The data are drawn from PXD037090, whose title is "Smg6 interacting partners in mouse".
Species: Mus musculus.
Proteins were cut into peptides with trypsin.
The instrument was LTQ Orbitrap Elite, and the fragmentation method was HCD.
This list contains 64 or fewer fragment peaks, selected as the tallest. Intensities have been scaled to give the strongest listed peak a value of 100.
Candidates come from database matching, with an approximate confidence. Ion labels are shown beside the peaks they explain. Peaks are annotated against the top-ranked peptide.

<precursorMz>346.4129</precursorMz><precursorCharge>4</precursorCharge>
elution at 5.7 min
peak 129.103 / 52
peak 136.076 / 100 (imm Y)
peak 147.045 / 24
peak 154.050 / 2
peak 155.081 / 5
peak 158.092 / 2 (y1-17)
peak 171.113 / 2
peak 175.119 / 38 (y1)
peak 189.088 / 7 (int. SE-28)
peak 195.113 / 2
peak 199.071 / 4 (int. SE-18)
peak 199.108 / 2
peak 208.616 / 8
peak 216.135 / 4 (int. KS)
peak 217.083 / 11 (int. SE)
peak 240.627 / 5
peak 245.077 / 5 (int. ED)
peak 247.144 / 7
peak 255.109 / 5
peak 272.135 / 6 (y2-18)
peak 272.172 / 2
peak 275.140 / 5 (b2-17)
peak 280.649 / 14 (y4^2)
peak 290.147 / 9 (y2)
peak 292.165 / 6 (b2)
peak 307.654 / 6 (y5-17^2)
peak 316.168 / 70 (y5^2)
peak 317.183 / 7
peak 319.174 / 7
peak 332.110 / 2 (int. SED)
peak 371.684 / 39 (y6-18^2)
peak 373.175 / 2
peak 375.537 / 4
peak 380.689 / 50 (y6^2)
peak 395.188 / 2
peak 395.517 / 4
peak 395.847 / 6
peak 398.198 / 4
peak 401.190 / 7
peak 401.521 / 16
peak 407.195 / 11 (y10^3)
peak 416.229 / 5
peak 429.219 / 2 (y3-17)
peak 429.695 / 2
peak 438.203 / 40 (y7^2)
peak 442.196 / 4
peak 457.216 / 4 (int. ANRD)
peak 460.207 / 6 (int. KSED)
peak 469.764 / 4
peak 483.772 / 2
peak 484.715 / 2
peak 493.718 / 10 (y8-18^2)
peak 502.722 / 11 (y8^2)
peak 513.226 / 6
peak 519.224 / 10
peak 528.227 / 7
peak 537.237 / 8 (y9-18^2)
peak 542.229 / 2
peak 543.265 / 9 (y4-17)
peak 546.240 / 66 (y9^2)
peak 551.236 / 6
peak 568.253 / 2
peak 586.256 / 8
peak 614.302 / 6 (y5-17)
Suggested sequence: YKSEDEANRDR, secure
Monoisotopic mass: 1381.6222 Da | Share of listed intensity explained: 70% | Bond coverage: 9 of 10 | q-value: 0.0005 | Neutral mass: 1381.622 Da